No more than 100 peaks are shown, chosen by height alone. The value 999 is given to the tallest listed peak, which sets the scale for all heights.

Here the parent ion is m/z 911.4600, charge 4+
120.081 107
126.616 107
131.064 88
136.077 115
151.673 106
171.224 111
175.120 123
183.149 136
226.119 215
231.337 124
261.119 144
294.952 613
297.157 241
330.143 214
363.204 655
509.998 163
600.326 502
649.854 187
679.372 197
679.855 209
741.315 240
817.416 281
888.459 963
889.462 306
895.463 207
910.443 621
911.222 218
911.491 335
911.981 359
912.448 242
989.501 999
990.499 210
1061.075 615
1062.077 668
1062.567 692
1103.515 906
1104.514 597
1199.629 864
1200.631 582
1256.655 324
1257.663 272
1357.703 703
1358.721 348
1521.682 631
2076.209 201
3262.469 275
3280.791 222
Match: TSAGSYSSPPPAPYSAPQAPALSVTGPITANSEQIAR as its M+1 isotope, probability 90%
Cleavages seen: 10 of 36
From protein: TOM1-like protein 2 (TOM1L2, Q6ZVM7)
Location: 187-223
Order not shown by the fragments: T1-S8, P9-A12, P13-A16, P17-V24, P27-I28, N31-A36
Peak labels: [(136.08, "immonium Y"), (175.12, "y1"), (226.12, "int PQ"), (297.16, "int APQ"), (363.20, "int PPPA"), (600.33, "y11 2+"), (741.32, "b8"), (817.42, "y7"), (888.46, "y8"), (889.46, "y8 isotope"), (989.50, "y9"), (990.50, "y9 isotope"), (1061.08, "y21 2+"), (1103.52, "b12"), (1104.51, "b12 isotope"), (1199.63, "y11"), (1200.63, "y11 isotope"), (1256.66, "y12"), (1257.66, "y12 isotope"), (1357.70, "y13"), (1521.68, "b16")]

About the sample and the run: Derived from Homo sapiens. Protein digestion was performed with trypsin. Precursors were fragmented using HCD.